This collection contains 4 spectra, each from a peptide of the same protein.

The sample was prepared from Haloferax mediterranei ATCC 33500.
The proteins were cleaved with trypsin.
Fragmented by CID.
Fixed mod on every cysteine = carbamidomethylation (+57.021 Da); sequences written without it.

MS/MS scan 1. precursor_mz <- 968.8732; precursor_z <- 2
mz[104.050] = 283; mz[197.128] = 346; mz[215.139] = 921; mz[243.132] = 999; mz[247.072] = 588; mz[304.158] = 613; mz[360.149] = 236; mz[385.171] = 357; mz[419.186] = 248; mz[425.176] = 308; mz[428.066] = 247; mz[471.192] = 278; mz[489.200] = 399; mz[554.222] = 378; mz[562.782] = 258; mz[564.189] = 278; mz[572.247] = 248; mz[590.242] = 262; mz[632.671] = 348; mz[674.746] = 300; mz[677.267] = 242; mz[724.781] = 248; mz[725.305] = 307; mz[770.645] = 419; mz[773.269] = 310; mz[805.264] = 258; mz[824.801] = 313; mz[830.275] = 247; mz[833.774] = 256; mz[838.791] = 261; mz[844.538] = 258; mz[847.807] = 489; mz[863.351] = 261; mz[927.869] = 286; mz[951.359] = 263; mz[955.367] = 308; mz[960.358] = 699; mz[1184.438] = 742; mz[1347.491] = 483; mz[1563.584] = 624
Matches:
1) ELMDTYNDDYEEDER (0.99)
Marked peaks: 304.16 -> y2; 419.19 -> y3; 677.27 -> y5; 955.37 -> y7; 1184.44 -> y9; 1347.49 -> y10; 724.78 -> y11++; 1563.58 -> y12; 847.81 -> y13++; 243.13 -> b2; 489.20 -> b4; 590.24 -> b5; 838.79 -> y13-H2O++; 471.19 -> b4-H2O; 572.25 -> b5-H2O; 215.14 -> a2; 960.36 -> parent-NH3++; 247.07 -> internal MD; 104.05 -> imm. M

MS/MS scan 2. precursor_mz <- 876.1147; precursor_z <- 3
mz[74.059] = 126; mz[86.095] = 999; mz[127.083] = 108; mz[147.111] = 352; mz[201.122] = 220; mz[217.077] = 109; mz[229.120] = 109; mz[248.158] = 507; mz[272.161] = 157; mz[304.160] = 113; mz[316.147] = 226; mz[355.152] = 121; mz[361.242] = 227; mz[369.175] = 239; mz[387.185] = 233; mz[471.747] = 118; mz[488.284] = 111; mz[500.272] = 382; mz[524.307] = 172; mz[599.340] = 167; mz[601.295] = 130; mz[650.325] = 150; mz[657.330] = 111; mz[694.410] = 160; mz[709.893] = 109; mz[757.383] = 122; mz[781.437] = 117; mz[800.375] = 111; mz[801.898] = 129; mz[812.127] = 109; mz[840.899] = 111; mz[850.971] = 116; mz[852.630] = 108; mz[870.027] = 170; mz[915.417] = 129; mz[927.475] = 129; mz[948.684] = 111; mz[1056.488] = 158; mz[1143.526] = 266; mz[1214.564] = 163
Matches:
1) DLSALVQAELDSGLASDCSGLYITK (0.90)
Marked peaks: 147.11 -> y1; 74.06 -> y1++; 248.16 -> y2; 361.24 -> y3; 524.31 -> y4; 694.41 -> y6; 781.44 -> y7; 1056.49 -> y9; 1143.53 -> y10; 1214.56 -> y11; 229.12 -> b2; 316.15 -> b3; 387.19 -> b4; 500.27 -> b5; 599.34 -> b6; 927.48 -> b9; 369.18 -> b4-H2O; 201.12 -> a2; 272.16 -> internal LSA; 86.10 -> imm. L/I

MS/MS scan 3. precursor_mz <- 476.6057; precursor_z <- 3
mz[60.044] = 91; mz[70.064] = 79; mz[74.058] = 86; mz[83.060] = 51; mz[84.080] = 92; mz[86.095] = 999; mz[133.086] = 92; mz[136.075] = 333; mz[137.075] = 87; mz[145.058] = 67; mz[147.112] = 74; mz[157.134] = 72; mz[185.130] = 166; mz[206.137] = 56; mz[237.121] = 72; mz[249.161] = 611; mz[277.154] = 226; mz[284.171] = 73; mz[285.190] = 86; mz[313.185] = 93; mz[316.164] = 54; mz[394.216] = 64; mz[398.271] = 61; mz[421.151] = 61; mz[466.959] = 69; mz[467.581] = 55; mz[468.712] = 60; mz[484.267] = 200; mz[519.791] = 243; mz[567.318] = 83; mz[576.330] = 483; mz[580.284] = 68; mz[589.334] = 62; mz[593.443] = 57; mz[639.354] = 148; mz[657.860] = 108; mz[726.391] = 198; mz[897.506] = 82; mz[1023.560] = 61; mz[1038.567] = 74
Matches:
1) LYIAAGISGAVQHK (0.99)
Marked peaks: 147.11 -> y1; 284.17 -> y2; 639.35 -> y6; 726.39 -> y7; 484.27 -> y10++; 1038.57 -> y11; 519.79 -> y11++; 576.33 -> y12++; 657.86 -> y13++; 277.15 -> b2; 589.33 -> b6; 394.22 -> y3-H2O; 567.32 -> y12-H2O++; 249.16 -> a2; 157.13 -> internal IA-CO; 185.13 -> internal IA; 313.19 -> internal IAAG; 60.04 -> imm. S; 84.08 -> imm. K-NH3; 86.10 -> imm. L/I; 136.08 -> imm. Y

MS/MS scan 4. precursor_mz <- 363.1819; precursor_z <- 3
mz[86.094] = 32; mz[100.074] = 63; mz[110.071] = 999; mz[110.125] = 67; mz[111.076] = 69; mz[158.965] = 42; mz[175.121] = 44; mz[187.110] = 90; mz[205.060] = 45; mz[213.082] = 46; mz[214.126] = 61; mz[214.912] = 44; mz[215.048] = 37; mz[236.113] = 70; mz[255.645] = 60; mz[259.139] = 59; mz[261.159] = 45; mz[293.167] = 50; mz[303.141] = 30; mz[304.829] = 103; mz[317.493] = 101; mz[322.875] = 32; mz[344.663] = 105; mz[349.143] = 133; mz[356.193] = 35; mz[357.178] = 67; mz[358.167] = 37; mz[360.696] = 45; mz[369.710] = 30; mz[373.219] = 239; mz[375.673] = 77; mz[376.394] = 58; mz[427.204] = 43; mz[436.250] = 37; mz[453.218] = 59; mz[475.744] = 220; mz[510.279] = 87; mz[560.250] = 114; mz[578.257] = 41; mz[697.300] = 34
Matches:
1) HPDLDHPTR (0.99)
Marked peaks: 175.12 -> y1; 373.22 -> y3; 187.11 -> y3++; 510.28 -> y4; 255.65 -> y4++; 427.20 -> y7++; 475.74 -> y8++; 317.49 -> y8+++; 578.26 -> b5; 358.17 -> b6++; 259.14 -> y2-NH3; 356.19 -> y3-NH3; 360.70 -> y6-H2O++; 560.25 -> b5-H2O; 697.30 -> b6-H2O; 357.18 -> parent-H2O+++; 86.09 -> imm. L/I; 110.07 -> imm. H

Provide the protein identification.
Electron transfer flavoprotein alpha subunit (etfA1, I3R858).

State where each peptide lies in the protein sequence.
HPDLDHPTR (138-146), ELMDTYNDDYEEDER (186-200), DLSALVQAELDSGLASDCSGLYITK (287-311), LYIAAGISGAVQHK (485-498).

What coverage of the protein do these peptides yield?
Of 594 residues, they cover 63 (11%).